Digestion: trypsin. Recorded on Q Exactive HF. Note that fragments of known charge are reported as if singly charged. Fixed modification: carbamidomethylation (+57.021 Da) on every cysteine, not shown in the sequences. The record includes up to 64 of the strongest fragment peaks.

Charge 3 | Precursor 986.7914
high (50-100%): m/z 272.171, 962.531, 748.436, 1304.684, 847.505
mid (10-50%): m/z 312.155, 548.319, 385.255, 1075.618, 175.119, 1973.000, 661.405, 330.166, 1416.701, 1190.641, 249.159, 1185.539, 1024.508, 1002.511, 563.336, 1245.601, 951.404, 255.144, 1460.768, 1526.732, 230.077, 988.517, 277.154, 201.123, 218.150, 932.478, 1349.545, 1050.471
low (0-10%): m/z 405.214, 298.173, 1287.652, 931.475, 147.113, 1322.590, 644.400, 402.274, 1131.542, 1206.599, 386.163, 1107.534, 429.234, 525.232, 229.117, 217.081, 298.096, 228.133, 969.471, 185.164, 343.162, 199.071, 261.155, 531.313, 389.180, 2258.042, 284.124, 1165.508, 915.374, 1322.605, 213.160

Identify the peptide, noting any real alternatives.
YIQGTGSDEVDDSMGVNDIDVSLYIPR
Estimated confidence: 0.99

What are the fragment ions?
175.119 = y1 | 272.171 = y2 | 385.255 = y3 | 548.319 = y4 | 661.405 = y5 | 748.436 = y6 | 847.505 = y7 | 962.531 = y8 | 1075.618 = y9 | 1190.641 = y10 | 1304.684 = y11 | 1460.768 = y13 | 277.154 = b2 | 405.214 = b3 | 951.404 = b9 | 1050.471 = b10 | 1165.508 = b11 | 255.144 = y2-17 | 1287.652 = y11-17 | 1349.545 = b13-18 | 249.159 = a2 | 201.123 = internal-SL | 229.117 = internal-EV | 230.077 = internal-ND | 343.162 = internal-NDI

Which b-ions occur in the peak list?
b2, b3, b9, b10 and b11.

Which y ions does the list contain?
y1, y2, y3, y4, y5, y6, y7, y8, y9, y10, y11 and y13.

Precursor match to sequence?
m/z (calc) = 986.7940; error = -2.6 ppm.